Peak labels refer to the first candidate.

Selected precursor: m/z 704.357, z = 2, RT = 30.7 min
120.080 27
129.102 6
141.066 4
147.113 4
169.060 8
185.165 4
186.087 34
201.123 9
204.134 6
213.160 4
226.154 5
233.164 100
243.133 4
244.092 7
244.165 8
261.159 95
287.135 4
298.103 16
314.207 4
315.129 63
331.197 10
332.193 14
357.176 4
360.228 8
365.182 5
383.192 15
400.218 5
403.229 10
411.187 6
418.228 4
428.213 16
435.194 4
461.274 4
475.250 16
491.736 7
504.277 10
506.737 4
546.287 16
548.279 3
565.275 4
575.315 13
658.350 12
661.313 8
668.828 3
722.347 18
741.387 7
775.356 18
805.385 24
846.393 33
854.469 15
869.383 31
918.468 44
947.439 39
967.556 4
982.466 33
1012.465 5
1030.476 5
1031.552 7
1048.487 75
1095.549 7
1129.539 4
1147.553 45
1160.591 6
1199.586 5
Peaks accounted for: imm. F 120.080, y1-H2O 129.102, y1 147.113, int LV-CO 185.165, int VT 201.123, int LV 213.160, y2-H2O 226.154, a2 233.164, int DAG 244.092, y2 244.165, b2 261.159, int TAN 287.135, int LVT 314.207, y3 331.197, b3 360.228, y4-H2O 400.218, y4 418.228, b4 461.274, y5 475.250, y6 546.287, y12-H2O++ 565.275, y7 661.313, y8 775.356, y9 846.393, y10 947.439, y11-H2O 1030.476, y11 1048.487, y12-H2O 1129.539, y12 1147.553
Putative peptide: FLVTTANDAGSSPK
ID confidence: 0.99
Other contenders: none
Modifications: none | Theoretical neutral mass: 1406.7042 Da | Matched intensity: 55% | Cleavages seen: 12 of 13 | Order taken from the database: F1-L2
Another precursor seems to contribute: ANEILM(ox)M(ox)ATAAGGK (2+, m/z 705.34): b2 186.087, y2 204.134, b3 315.129, y4 332.193, y5 403.229, b4 428.213, y6 504.277, y7 575.315, y8 722.347, y9 869.383, y10 982.466, y11 1095.549

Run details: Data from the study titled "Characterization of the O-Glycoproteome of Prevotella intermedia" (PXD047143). The sample comes from Prevotella intermedia ATCC 25611 = DSM 20706. The sample: strain: ATCC 25611. The proteins had been digested by trypsin. For these measurements the instrument was Orbitrap Fusion Lumos.